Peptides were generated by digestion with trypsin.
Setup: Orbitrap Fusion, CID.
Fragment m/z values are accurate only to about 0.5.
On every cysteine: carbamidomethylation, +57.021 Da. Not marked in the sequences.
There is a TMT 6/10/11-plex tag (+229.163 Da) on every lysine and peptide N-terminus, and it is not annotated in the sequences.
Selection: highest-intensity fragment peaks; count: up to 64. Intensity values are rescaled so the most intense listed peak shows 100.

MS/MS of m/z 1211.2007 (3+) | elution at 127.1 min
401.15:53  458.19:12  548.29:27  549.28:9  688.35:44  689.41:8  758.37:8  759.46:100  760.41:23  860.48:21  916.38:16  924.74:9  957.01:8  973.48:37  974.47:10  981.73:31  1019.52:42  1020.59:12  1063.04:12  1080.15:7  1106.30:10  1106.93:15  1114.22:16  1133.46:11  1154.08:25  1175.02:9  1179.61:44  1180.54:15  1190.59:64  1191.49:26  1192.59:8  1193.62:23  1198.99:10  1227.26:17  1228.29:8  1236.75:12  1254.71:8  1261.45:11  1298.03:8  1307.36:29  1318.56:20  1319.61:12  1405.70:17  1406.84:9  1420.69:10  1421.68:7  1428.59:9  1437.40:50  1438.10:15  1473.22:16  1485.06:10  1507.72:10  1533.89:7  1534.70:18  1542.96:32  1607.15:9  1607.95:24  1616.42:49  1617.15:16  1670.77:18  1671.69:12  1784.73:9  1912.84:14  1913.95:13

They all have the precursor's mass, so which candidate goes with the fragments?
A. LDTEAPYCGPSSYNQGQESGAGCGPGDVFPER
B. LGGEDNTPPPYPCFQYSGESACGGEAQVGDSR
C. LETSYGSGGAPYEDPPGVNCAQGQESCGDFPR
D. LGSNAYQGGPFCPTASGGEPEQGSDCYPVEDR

A, LDTEAPYCGPSSYNQGQESGAGCGPGDVFPER. b and y ion matches: 30 for A, 3 for B, 2 for C and 3 for D.

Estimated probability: 99%
Peak identities: 401.15: y3+, 458.19: b2+, 548.29: y4+, 549.28: y4+ M+1, 688.35: b4+, 689.41: b4+ M+1, 759.46: b5+, 760.41: b5+ M+1, 860.48: y17++, 916.38: y8+, 924.74: y18++, 957.01: b15++, 973.48: y9+, 974.47: y9+ M+1, 981.73: y19++, 1019.52: b7+, 1020.59: b7+ M+1, 1063.04: y20++, 1106.93: y21++, 1114.22: b18++, 1133.46: y10+, 1179.61: b8+, 1180.54: b8+ M+1, 1190.59: y11+, 1191.49: y11+ M+1, 1198.99: y23++, 1227.26: y24++, 1261.45: y12+, 1298.03: y25-H2O++, 1307.36: y25++, 1318.56: y13+, 1319.61: y13+ M+1, 1405.70: y14+, 1406.84: y14+ M+1, 1420.69: b11+, 1421.68: b11+ M+1, 1428.59: y27-NH3++ or y27-H2O++, 1437.40: y27++, 1507.72: b12+, 1533.89: b28-H2O++, 1534.70: y15+, 1542.96: b28++, 1607.15: b29-H2O++, 1616.42: b29++, 1670.77: b13+, 1671.69: b13+ M+1, 1784.73: b14+, 1912.84: b15+, 1913.95: b15+ M+1